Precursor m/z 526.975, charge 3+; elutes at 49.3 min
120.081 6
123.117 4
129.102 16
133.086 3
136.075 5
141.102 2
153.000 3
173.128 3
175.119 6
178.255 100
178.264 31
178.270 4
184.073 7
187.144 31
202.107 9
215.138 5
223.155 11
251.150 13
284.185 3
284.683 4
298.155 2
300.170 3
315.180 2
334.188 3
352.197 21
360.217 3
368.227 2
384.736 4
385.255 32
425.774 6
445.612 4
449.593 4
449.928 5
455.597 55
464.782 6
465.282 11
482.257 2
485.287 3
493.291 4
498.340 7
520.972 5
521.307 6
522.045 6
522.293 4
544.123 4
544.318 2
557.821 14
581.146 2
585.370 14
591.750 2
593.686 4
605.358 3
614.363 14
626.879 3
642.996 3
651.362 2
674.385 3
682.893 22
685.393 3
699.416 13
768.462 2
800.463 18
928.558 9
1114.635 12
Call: TLHIWKTNSLPLR
Assignment confidence: favoured
Runners-up: TIHIWKTNSLPLR [outside chance]
Leucine and isoleucine cannot be told apart here.
Observed mass: 1577.903 Da
Peak identities (best match):
y(1): 175.119
y(3): 385.255
y(4): 498.340
y(5): 585.370
y(6): 699.416
y(7): 800.463
y(8): 928.558
y(8)²⁺: 464.782
y(9): 1114.635
y(9)²⁺: 557.821
y(10)²⁺: 614.363
y(11)²⁺: 682.893
y(11)³⁺: 455.597
y(12)³⁺: 493.291
b(2): 215.138
b(3): 352.197
b(4): 465.282
b(5): 651.362
y(3)-NH3: 368.227
y(5)-H2O²⁺: 284.185
y(10)-H2O²⁺: 605.358
y(11)-NH3²⁺: 674.385
b(3)-H2O: 334.188
a(2): 187.144
prec-H2O³⁺: 520.972
int LH-CO: 223.155
int LH: 251.150
int IW: 300.170
int WK: 315.180
prec-H2O³⁺ M+1: 521.307

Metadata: Species sampled: Homo sapiens. Tissue lysed in CHAPS buffer; HLA-I (W6/32) and HLA-II (Tü39/L243) immunoaffinity purification, TFA elution, ultrafiltration; some ZipTip C18 desalted, others direct injection; label-free DDA on Orbitrap Fusion Lumos. Conditions of this sample: material: brain tumor tissue; clinical group: medulloblastoma; extract: HLA class II immunoprecipitation (Tü39 and L243). Proteolytic digestion was not part of the sample preparation. MS2 spectra: HCD, acquired on Orbitrap Fusion Lumos.